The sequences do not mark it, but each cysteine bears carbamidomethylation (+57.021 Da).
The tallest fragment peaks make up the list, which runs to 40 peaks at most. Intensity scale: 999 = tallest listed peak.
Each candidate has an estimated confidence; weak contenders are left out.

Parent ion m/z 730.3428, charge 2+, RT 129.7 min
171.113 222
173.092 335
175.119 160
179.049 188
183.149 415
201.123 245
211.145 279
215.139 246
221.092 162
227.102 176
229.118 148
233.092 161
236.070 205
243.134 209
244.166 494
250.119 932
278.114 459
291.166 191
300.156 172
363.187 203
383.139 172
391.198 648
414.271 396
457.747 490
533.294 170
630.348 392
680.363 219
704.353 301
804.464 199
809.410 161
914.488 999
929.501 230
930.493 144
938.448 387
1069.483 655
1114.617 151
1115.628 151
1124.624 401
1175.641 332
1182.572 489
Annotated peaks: 363.187 y3, 533.294 y5, 680.363 y6, 809.410 y7, 938.448 y8, 1069.483 y9, 1182.572 y10, 278.114 b2, 391.198 b3, 250.119 a2
Call: NYLMEEFGLSEK
Estimated confidence: 99%
Modifications: none
Calculated mass: 1458.6701 Da
Backbone bonds with an ion: 7 of 11
Taxon: Aquifex aeolicus
Observed mass: 1458.671 Da
Residues whose order the peaks leave open: N1-Y2, G8-L9, S10-K12

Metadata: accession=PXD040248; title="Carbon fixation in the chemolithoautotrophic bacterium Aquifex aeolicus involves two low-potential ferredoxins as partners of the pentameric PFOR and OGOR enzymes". Taxonomy: Aquifex aeolicus. The sample: strain: VF5; material: cells; medium: SME mineral medium with thiosulfate under H2/CO2; time: late exponential phase; extract: total protein extract (5% SDS), S-Trap digestion. Digest: trypsin. Which instrument and fragmentation? Q Exactive and HCD.